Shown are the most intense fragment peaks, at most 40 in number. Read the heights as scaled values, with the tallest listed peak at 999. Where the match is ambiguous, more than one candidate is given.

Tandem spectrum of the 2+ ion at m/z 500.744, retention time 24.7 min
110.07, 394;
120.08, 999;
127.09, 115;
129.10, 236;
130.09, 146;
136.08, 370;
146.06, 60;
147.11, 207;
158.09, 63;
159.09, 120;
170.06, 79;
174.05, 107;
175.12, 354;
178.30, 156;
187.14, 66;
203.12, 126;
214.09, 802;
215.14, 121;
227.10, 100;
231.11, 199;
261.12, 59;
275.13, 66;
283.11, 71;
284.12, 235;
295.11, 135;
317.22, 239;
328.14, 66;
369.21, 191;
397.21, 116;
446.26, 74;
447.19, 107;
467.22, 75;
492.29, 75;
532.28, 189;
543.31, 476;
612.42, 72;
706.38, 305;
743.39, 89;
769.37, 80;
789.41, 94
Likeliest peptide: FM(+15.99)YPEGIK
Match confidence: firm, 99%
PTMs: oxidation on M2; Chemical formula: C47H69N9O13S; Matched intensity: 52%; Bond coverage: 5 of 7; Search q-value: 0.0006; Protein's organism: Scylla paramamosain; Observed mass: 999.473 Da
Fragment assignments:
120.08 → Imm-F
543.31 → y5+
136.08 → Imm-Y
706.38 → y6+
317.22 → y3+
129.10 → y1-H2O+
284.12 → int(PEG)
147.11 → y1+
231.11 → b2-CH4SO+
130.09 → y1-NH3+
295.11 → b2+
397.21 → int(PEGI)
447.19 → int(YPEG)
789.41 → y7-CH4SO+
446.26 → y4+

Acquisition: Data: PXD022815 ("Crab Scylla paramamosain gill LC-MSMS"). The sample material stems from Scylla paramamosain. Protein digestion was performed with trypsin. Instrument: Orbitrap Fusion Lumos (fragmentation by HCD).